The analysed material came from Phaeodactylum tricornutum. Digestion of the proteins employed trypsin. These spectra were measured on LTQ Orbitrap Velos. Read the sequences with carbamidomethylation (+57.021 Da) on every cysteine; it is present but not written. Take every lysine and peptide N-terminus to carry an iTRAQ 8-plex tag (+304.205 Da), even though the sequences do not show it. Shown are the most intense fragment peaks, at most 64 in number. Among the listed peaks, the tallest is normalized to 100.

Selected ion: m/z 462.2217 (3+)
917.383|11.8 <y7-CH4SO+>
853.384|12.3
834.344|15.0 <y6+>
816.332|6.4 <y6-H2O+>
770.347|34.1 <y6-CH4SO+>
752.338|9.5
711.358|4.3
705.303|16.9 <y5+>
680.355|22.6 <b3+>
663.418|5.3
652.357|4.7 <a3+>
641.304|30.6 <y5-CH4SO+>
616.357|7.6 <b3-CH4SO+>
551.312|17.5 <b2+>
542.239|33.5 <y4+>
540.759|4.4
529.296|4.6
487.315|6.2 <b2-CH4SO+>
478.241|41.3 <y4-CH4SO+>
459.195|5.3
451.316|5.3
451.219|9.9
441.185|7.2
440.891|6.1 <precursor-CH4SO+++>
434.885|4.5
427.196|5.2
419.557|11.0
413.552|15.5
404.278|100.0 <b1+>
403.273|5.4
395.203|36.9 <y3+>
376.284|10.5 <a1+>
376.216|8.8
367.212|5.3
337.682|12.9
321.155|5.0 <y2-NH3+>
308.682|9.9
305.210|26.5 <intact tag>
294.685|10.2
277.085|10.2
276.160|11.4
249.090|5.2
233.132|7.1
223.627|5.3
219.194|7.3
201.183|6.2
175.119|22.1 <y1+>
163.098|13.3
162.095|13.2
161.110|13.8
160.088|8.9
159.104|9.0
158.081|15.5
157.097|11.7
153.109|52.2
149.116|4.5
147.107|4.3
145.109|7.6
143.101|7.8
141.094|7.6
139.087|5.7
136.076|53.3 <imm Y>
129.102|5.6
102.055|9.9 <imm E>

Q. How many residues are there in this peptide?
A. 8 residues.

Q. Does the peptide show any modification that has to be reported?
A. Yes, the peptide bears oxidation on M2 and oxidation on M5.

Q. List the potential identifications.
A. VM(ox)EYM(ox)GYR
Assignment confidence: firm